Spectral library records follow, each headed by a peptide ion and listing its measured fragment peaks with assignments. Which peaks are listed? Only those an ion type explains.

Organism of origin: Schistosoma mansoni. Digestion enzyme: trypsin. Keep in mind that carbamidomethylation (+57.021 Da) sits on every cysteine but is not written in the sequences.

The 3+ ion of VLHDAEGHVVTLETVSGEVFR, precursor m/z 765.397
* 175.12 -> 21 y1
* 185.16 -> 12 a2
* 187.14 -> 9 int. TL-CO
* 197.13 -> 9 int. TL-H2O
* 215.14 -> 10 int. TL
* 253.09 -> 8 int. HD
* 350.22 -> 11 b3
* 421.25 -> 8 y3
* 607.32 -> 18 y5
* 694.35 -> 55 y6
* 722.35 -> 24 b7
* 793.42 -> 25 y7
* 831.41 -> 68 a8
* 859.41 -> 100 b8
* 894.47 -> 52 y8
* 930.48 -> 11 a9
* 958.48 -> 42 b9
* 1023.51 -> 50 y9
* 1041.53 -> 11 y19++
* 1057.54 -> 16 b10
* 1136.59 -> 29 y10
* 1140.58 -> 31 b11-H2O
* 1219.63 -> 7 y11-H2O
* 1237.65 -> 61 y11
* 1318.69 -> 7 y12-H2O
* 1336.71 -> 45 y12
* 1435.77 -> 8 y13
Match probability: 99%

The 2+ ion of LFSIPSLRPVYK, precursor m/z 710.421
* 112.09 -> 3 immonium R-NH3
* 120.08 -> 63 immonium F
* 129.10 -> 14 y1-H2O
* 130.09 -> 7 y1-NH3
* 136.08 -> 15 immonium Y
* 147.11 -> 9 y1
* 173.13 -> 8 int. SI-CO
* 185.09 -> 3 int. PS
* 197.13 -> 3 int. PV
* 201.12 -> 5 int. SI
* 233.16 -> 36 a2
* 235.11 -> 5 int. FS
* 261.16 -> 27 b2
* 310.17 -> 3 y2
* 330.18 -> 31 b3-H2O
* 348.19 -> 20 b3
* 454.28 -> 8 int. PSLR
* 506.30 -> 4 y4
* 862.52 -> 5 y7
* 942.54 -> 6 y8-NH3
* 959.57 -> 100 y8
* 1159.68 -> 15 y10
Match probability: 99%